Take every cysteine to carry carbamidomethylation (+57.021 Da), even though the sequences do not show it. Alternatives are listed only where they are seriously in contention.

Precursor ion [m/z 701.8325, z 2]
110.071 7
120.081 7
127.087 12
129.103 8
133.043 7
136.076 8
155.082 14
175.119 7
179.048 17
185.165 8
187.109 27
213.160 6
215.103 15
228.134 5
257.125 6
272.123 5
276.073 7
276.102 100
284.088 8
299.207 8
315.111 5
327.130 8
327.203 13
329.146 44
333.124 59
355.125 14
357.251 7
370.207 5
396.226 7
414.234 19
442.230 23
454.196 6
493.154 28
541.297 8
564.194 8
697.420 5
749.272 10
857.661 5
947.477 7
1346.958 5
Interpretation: DVGGIVLANACGPC
Confidence: near certain, 99%
PTMs: only the fixed ones; Elemental formula: C57H95N17O20S2; Error: +8.8 ppm; Protein: Aconitate hydratase, mitochondrial (Aco2, Q99KI0); Specificity: one end was not made by the enzyme; Residues whose order the peaks leave open: D1-V2, A8-N9
Peak assignments: internal-GP-28 at 127.09 | C(cam) immonium at 133.04 | internal-GP at 155.08 | y1 at 179.05 | internal-IV-28 at 185.17 | a2 at 187.11 | internal-IV at 213.16 | b2 at 215.10 | internal-GGI at 228.13 | internal-ANA at 257.13 | b3 at 272.12 | y2 at 276.10 | y3-18 at 315.11 | internal-VGGI at 327.20 | b4 at 329.15 | y3 at 333.12 | internal-LANA at 370.21 | a5 at 414.23 | b5 at 442.23 | y4 at 493.15 | b6 at 541.30 | y5 at 564.19 | y7 at 749.27

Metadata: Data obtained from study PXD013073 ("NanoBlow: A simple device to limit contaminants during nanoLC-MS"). Sample organism: Mus musculus. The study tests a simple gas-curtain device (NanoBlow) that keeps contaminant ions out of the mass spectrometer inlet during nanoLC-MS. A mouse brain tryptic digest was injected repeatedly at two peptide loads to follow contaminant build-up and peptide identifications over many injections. Proteolysis: trypsin. Instrument used: Q Exactive. Fragmentation used: HCD.